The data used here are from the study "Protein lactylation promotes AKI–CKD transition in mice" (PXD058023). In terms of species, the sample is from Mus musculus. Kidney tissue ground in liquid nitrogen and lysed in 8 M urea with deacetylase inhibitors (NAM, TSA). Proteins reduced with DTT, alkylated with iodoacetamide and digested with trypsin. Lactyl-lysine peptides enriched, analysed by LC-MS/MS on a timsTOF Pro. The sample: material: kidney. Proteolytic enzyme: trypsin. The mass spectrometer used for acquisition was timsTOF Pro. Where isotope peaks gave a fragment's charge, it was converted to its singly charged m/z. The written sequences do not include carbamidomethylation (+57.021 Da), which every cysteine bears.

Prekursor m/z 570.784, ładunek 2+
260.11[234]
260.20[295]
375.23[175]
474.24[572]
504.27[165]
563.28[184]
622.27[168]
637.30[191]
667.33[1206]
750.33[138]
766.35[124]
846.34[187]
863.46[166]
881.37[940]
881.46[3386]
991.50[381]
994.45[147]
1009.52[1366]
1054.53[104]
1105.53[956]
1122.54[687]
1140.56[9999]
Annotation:
ion	m/z
precursor	1140.56
y_6	881.46
y_7	1009.52
y_5	667.33
b_6	881.37
b_3	474.24
y_7-18	991.50
y_2	260.20
b_2	260.11
b_4	637.30
y_3	375.23
int. K[hydroxyisobutyryl]YED	622.27
y_6-18	863.46
y_4	504.27
b_7	994.45
b_5	766.35
Candidate peptides:
- MQK[hydroxyisobutyryl]YEDIK - good, 90%
Modifications: hydroxyisobutyrylation on K3 | Chemical formula: C50H81N11O17S | Calculated monoisotopic mass: 1139.5533 Da | Explained intensity: 90% | Cleavages seen: 7 of 7 | Source protein: Neuronal membrane glycoprotein M6-a (Gpm6a, P35802) | Position in protein: 248-255 | Taxon: Mus musculus | Observed mass: 1139.553 Da